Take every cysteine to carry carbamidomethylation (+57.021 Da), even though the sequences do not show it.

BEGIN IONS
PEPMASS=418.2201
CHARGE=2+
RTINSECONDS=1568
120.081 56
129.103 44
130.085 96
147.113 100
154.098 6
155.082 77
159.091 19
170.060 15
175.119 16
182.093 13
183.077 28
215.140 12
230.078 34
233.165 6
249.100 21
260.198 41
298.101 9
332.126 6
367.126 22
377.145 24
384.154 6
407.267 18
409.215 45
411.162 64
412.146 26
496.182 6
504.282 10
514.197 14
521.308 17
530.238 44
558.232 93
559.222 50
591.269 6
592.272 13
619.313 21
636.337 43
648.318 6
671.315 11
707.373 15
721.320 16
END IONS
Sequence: QADNFIK
Reliability: very high
Other candidates: -
Theoretical neutral mass: 834.4236 Da | Bond coverage: 6 of 6 | From protein: RbsB-2, ribose ABC transporter, periplasmic D-ribose-binding protein (rbsB-2, Q578Y0) | Protein's organism: Brucella abortus | Measured neutral mass: 834.426 Da
Peak assignments:
y1: 147.113
y2: 260.198
y3: 407.267
y4: 521.308
y5: 636.337
y6: 707.373
y1-H2O: 129.103
y1-NH3: 130.085
y4-NH3: 504.282
y5-NH3: 619.313
b2-H2O: 182.093
b2-NH3: 183.077
b3-NH3: 298.101
b4-H2O: 411.162
b4-NH3: 412.146
b5-H2O: 558.232
b5-NH3: 559.222
b6-H2O: 671.315
precursor-H2O++: 409.215
int DN: 230.078
int DNF: 377.145
immonium F: 120.081

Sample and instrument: Sample: Brucella abortus. Sample details: strain: 104-M; material: cells. The peptides result from digestion with trypsin. These spectra were measured on Q Exactive.